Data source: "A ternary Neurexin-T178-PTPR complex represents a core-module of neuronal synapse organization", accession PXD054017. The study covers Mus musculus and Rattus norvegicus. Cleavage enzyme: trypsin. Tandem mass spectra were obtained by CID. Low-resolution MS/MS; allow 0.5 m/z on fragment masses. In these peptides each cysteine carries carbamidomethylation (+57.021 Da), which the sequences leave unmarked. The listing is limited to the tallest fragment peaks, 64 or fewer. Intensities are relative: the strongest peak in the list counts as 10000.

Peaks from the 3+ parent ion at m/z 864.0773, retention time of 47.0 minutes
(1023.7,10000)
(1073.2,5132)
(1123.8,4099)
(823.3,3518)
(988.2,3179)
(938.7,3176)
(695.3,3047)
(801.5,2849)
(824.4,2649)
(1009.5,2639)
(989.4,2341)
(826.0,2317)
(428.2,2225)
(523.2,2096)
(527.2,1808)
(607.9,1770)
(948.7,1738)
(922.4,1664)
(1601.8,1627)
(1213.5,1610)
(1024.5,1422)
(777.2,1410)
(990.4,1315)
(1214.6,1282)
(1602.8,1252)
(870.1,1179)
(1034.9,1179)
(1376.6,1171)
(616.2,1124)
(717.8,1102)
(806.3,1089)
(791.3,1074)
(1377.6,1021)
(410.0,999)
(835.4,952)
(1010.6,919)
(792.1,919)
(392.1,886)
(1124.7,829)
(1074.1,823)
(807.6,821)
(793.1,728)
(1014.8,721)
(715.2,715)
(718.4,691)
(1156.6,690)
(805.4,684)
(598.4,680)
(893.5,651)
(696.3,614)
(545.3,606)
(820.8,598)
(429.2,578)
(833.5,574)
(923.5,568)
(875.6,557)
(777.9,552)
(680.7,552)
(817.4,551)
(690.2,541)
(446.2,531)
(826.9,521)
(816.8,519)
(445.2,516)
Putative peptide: (fo)-STQTVAVHHPQYGFSVQGDYQGR
Est. probability: 40%
Other possibilities: S(fo)TQTVAVHHPQYGFSVQGDYQGR (30%); ST(fo)QTVAVHHPQYGFSVQGDYQGR (15%)
The fragments leave the site open.
Protein match: Nectin-3 (Nectin3, Q9JLB9)
Observed mass: 2589.210 Da
Marked peaks, assuming the first: 523.2 (y4) | 695.3 (y6) | 823.3 (y7) | 922.4 (y8) | 1009.5 (y9) | 1156.6 (y10) | 1213.5 (y11) | 1376.6 (y12) | 1601.8 (y14) | 801.5 (y14^2) | 870.1 (y15^2) | 938.7 (y16^2) | 988.2 (y17^2) | 1023.7 (y18^2) | 1073.2 (y19^2) | 1123.8 (y20^2) | 446.2 (b4) | 545.3 (b5) | 616.2 (b6) | 607.9 (b11^2) | 717.8 (b13^2) | 791.3 (b14^2) | 948.7 (b17^2) | 1034.9 (b19^2) | 805.4 (y7-18) | 428.2 (b4-18) | 527.2 (b5-18) | 875.6 (b16-18^2) | 806.3 (y7-17 or b22^3) | 826.0 (b15-18^2 or y22^3) | 696.3 (y6 isotope) | 923.5 (y8 isotope) | 1010.6 (y9 isotope) | 1602.8 (y14 isotope)